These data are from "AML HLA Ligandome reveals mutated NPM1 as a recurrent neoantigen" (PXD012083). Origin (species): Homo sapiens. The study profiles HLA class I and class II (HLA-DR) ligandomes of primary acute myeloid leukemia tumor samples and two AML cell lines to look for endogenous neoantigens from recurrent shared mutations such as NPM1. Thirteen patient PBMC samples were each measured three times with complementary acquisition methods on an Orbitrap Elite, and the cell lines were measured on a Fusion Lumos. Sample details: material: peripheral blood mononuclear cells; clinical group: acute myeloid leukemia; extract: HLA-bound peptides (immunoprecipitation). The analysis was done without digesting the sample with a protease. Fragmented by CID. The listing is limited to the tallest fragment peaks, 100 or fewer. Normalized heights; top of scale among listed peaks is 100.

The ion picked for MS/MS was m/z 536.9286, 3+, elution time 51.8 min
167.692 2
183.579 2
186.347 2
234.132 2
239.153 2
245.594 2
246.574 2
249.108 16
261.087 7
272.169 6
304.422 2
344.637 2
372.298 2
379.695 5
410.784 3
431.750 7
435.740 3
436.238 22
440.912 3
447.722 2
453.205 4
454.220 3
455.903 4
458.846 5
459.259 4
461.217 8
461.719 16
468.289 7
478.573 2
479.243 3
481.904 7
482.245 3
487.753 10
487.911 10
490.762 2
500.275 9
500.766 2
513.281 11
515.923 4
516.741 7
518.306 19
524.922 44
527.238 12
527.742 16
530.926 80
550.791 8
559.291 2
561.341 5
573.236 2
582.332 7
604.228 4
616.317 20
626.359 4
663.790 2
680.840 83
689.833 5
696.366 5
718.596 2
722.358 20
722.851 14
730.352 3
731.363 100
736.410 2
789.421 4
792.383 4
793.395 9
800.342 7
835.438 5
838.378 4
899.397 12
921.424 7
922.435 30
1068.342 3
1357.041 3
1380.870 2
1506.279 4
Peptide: MVAKEARNVTMETE - 99%
Mods: none | Monoisotopic mass: 1607.7647 Da | Precursor error: -0.5 ppm | Explained intensity: 46% | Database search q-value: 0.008 | Protein's organism: Homo sapiens
Assigned peaks:
y2	249.108
y12^2	689.833
b5	559.291
b9^2	500.275
b11^2	616.317
b12^2	680.840
b13^2	731.363
y9-H2O^2	516.741
b13-H2O^2	722.358
b13-NH3^2	722.851
p-H2O^3	530.926